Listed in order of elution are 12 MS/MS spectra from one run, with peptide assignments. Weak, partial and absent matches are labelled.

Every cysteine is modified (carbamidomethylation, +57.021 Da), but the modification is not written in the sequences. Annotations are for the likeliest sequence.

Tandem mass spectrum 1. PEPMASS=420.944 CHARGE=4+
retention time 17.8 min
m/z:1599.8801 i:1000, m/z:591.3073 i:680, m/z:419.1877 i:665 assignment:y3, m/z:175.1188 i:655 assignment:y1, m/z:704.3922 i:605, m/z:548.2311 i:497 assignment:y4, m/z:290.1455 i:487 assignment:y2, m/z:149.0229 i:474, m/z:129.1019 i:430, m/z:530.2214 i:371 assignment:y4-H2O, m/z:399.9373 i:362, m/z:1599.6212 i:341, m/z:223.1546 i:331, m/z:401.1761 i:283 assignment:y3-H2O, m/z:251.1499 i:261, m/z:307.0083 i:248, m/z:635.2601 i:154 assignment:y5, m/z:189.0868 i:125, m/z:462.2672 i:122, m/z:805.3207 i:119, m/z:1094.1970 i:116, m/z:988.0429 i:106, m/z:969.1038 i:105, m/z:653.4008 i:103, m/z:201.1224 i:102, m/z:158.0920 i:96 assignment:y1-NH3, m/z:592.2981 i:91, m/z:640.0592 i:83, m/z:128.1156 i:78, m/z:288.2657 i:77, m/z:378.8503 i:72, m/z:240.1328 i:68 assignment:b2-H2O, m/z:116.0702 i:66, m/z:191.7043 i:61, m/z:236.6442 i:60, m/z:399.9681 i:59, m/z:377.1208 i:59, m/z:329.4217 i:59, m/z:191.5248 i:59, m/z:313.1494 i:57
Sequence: KEETSKDDLSEEDR
Confidence in the match: very likely
Calculated mass: 1679.7486 Da

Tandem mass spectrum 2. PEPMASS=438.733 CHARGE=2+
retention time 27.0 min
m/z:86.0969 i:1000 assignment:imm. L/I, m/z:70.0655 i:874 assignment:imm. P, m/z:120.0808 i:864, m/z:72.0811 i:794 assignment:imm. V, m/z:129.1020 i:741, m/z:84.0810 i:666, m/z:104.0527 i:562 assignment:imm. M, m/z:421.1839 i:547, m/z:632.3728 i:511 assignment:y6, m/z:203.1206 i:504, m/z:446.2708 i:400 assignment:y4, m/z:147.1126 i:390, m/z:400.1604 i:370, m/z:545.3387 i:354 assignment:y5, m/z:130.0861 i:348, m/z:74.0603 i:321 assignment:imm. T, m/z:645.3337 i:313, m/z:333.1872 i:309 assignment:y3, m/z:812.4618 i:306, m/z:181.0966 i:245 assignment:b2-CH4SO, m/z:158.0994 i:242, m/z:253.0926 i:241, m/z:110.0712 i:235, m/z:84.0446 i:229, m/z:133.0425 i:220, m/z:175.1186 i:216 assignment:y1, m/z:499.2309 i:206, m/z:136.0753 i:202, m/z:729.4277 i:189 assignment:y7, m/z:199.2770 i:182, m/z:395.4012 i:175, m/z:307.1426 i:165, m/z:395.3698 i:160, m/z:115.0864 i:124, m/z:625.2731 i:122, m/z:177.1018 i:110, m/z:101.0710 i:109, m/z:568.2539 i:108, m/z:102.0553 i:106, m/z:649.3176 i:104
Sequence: M(ox)PSVIGTR
Confidence in the match: near certain
Calculated mass: 875.4535 Da

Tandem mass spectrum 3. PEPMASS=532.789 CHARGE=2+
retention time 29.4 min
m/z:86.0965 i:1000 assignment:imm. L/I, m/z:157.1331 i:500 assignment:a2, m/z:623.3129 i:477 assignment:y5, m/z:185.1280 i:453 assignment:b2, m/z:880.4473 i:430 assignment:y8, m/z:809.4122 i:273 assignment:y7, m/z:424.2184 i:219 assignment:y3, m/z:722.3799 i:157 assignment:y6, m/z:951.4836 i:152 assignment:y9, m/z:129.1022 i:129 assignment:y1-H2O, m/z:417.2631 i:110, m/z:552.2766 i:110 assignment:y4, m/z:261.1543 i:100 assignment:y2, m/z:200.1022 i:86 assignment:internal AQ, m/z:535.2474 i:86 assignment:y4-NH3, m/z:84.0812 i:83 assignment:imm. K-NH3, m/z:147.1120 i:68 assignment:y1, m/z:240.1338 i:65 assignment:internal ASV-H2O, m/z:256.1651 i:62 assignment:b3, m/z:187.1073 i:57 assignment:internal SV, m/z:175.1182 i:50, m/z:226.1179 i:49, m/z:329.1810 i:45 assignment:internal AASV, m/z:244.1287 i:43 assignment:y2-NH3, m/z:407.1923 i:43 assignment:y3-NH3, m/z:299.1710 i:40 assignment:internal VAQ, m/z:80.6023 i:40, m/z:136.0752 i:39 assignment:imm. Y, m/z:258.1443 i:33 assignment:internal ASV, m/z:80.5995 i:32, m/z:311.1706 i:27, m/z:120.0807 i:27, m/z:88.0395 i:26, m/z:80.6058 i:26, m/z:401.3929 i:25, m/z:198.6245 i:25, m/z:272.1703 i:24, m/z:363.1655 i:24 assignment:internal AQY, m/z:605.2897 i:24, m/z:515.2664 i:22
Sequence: LAASVAQYNK
Confidence in the match: near certain
Calculated mass: 1063.5662 Da

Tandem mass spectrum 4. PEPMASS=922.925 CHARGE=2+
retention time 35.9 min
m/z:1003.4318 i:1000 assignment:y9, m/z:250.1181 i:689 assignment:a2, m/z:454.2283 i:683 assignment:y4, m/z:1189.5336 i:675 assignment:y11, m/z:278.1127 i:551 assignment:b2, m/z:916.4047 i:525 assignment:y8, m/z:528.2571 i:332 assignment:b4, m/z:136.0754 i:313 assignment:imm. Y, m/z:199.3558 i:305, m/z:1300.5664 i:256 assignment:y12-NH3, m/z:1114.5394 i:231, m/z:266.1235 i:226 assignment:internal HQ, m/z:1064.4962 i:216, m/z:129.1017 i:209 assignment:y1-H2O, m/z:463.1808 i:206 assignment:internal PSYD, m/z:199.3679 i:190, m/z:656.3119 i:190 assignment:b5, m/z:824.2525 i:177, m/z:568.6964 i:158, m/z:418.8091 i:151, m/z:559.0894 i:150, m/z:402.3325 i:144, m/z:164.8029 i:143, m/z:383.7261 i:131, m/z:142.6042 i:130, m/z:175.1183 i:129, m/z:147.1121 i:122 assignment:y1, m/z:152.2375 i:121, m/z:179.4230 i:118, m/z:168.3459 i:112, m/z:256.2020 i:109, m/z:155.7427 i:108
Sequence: NYIHQSVSPSYDGSYK
Confidence in the match: very likely
Calculated mass: 1843.8377 Da

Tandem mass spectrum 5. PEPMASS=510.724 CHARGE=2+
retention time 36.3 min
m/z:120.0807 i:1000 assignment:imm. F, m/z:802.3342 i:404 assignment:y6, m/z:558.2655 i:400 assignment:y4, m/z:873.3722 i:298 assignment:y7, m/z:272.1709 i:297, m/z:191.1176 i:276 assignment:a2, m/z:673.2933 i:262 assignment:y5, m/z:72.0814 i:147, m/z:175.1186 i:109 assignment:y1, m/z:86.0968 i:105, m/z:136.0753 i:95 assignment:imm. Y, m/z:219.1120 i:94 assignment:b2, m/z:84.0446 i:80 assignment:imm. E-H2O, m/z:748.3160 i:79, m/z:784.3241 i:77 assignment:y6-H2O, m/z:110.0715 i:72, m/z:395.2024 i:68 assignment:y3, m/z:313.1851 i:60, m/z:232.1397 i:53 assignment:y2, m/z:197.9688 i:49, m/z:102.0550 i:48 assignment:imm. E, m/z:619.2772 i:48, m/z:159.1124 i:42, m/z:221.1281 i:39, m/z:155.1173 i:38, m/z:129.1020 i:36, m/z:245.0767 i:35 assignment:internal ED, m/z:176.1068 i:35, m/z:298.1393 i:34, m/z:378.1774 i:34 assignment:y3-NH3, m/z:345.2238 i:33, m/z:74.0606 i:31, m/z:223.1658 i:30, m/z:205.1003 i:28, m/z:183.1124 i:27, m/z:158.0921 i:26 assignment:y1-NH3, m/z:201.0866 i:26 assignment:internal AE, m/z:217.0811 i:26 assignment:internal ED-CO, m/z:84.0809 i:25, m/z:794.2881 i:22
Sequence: FAEDYYGR
Confidence in the match: near certain
Calculated mass: 1019.4349 Da

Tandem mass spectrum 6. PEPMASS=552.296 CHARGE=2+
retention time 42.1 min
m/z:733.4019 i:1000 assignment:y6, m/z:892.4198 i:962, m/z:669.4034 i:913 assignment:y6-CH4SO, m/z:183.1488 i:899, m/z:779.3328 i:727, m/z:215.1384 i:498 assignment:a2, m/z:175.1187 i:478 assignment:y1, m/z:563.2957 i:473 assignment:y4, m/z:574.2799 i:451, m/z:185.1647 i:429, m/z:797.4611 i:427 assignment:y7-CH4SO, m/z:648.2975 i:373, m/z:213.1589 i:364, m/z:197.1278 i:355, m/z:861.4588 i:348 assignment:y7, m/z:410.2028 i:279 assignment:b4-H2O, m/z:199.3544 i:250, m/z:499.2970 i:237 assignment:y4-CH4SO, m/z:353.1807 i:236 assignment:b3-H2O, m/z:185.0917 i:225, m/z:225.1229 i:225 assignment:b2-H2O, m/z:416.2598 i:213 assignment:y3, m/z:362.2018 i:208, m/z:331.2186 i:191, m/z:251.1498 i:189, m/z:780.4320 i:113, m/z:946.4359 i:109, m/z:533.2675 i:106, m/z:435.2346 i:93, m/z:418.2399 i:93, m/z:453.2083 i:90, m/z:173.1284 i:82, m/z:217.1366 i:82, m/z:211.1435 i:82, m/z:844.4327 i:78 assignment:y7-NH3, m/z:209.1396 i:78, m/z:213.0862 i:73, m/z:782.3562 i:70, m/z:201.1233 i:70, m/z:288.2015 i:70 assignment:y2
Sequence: ELQGLM(ox)QLR
Confidence in the match: near certain
Calculated mass: 1102.5805 Da

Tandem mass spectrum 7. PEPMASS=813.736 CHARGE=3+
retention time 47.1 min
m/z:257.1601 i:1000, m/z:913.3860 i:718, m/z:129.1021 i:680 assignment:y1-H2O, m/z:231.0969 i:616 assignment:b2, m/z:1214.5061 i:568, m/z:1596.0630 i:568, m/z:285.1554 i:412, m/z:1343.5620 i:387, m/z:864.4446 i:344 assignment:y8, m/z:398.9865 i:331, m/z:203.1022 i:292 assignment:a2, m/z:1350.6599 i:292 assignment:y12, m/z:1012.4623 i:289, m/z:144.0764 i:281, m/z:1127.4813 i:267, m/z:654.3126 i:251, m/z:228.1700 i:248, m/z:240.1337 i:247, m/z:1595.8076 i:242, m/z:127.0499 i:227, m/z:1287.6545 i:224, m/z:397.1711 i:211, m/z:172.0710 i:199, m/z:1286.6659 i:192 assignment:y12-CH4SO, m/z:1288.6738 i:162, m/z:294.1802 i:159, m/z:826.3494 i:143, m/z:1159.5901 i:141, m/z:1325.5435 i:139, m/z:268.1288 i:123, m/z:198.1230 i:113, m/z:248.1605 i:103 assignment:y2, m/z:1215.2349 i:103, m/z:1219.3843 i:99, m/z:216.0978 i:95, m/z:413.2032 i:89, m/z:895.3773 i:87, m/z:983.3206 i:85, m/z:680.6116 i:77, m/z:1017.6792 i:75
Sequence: TELNTDISSKPELM(ox)PGYAVETK
Confidence in the match: toss-up

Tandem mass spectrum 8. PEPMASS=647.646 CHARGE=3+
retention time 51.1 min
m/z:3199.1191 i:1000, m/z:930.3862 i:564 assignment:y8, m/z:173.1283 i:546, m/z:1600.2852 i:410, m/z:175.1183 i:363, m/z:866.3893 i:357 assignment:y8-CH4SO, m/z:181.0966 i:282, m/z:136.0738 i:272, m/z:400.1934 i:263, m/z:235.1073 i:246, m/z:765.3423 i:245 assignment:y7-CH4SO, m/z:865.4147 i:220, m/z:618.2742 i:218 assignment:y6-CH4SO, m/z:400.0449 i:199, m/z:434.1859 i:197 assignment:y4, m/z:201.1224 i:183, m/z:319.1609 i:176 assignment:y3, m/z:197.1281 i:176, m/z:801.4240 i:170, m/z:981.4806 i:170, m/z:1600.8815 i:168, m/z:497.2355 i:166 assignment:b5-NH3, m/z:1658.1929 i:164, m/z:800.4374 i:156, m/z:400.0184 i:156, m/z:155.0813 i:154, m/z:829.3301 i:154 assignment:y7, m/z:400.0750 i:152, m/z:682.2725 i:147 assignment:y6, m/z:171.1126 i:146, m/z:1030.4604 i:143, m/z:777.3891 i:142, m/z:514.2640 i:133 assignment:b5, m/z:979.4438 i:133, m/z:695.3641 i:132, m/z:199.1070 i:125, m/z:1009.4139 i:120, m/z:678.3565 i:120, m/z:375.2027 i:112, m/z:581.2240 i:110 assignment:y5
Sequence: QIGNTVTPTVTFTM(ox)DGDK
Confidence in the match: very likely
Calculated mass: 1939.9197 Da

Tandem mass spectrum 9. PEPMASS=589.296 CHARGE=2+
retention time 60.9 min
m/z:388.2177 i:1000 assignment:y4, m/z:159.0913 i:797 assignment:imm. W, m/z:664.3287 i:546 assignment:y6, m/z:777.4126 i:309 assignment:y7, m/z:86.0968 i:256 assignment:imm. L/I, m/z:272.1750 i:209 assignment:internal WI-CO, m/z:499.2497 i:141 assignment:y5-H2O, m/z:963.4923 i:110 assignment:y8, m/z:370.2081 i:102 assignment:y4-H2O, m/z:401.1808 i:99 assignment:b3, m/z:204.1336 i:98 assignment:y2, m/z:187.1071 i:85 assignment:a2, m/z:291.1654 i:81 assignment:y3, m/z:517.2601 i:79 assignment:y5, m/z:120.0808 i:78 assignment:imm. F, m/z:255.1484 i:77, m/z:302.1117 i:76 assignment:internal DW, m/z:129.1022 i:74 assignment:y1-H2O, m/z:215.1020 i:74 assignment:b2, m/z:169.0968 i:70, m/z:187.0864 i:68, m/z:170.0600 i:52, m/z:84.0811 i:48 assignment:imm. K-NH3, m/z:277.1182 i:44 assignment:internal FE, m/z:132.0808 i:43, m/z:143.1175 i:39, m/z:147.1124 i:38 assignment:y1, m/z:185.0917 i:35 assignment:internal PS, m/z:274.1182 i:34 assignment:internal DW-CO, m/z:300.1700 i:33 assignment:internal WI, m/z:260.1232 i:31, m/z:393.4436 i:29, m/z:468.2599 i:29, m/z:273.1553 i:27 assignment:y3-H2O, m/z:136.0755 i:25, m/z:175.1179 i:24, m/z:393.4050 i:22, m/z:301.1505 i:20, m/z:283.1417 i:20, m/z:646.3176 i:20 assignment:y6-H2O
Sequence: VDWIFEPSGK
Confidence in the match: near certain
Calculated mass: 1176.5815 Da

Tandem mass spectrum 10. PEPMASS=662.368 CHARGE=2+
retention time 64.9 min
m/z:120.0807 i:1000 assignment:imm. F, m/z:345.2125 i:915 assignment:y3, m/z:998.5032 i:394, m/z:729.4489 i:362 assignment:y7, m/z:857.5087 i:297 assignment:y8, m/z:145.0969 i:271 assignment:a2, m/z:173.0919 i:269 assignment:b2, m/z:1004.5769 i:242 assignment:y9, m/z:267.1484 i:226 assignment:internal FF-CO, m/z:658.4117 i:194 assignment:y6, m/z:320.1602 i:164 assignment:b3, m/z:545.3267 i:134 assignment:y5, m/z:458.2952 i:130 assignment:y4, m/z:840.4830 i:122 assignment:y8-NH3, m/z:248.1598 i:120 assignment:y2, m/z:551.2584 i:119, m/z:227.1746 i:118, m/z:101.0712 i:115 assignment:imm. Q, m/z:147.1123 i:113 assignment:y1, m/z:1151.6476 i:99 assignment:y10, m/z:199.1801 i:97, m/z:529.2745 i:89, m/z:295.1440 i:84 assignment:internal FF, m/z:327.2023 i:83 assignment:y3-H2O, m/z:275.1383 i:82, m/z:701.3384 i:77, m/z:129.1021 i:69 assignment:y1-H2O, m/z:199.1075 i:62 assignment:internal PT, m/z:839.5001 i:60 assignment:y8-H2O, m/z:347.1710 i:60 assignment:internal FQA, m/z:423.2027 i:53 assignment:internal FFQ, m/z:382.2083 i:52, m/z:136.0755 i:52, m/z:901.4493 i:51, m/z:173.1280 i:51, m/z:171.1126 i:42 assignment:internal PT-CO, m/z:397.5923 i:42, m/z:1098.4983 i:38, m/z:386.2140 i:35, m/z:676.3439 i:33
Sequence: TAFFQALSIPTK
Confidence in the match: near certain
Calculated mass: 1322.7234 Da

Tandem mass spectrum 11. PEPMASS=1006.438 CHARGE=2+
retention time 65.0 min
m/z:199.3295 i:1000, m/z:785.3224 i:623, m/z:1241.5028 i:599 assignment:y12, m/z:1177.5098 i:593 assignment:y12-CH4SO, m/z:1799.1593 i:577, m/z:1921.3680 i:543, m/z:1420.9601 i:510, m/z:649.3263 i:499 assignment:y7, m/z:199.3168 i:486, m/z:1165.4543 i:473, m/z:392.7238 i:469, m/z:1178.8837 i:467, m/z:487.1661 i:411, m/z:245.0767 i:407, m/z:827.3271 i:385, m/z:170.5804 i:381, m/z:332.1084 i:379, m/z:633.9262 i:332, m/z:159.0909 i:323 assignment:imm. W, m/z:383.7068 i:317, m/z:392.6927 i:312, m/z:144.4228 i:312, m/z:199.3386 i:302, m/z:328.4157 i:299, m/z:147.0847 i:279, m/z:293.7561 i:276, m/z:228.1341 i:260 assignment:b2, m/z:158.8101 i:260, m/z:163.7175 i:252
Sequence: INWDEIDEM(ox)SNPFGSGGK
Confidence in the match: toss-up

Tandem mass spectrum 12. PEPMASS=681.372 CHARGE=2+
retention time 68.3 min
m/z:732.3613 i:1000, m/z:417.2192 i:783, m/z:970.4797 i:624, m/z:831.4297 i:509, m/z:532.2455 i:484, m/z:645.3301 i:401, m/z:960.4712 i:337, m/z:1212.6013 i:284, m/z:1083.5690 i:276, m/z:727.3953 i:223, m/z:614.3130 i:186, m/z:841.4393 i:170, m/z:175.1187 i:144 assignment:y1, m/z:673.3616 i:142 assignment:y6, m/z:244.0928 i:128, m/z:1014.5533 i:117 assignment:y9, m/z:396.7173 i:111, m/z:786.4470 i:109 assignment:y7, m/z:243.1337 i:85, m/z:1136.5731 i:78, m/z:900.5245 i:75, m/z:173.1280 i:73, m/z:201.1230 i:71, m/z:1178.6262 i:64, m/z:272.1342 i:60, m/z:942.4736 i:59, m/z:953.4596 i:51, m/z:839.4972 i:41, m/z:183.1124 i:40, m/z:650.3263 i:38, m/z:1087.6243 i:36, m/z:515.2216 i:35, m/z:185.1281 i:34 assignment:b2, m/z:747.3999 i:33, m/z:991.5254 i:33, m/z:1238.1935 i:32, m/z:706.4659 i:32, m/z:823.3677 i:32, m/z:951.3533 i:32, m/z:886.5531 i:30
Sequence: LAYDLLNAALER
Confidence in the match: very likely
Calculated mass: 1360.7351 Da
Probable co-eluting peptide: KLEQDINELEVSLDGANR/3 at m/z 681.68, with 417.22 y4; 532.25 y5; 614.31 b5; 645.33 y6; 727.40 b6; 732.36 y7; 831.43 y8; 841.44 b7; 960.47 y9; 970.48 b8; 1083.57 b9; 1212.60 b10

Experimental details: The sample originates from Schistosoma mansoni. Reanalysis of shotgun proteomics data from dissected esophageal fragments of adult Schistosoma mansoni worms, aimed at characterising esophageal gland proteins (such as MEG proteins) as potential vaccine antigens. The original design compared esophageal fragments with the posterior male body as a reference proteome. The sample: material: esophageal fragment of adult worm; time: adult, 45 days after mouse infection. Proteolysis: trypsin. Instrument = Q Exactive HF.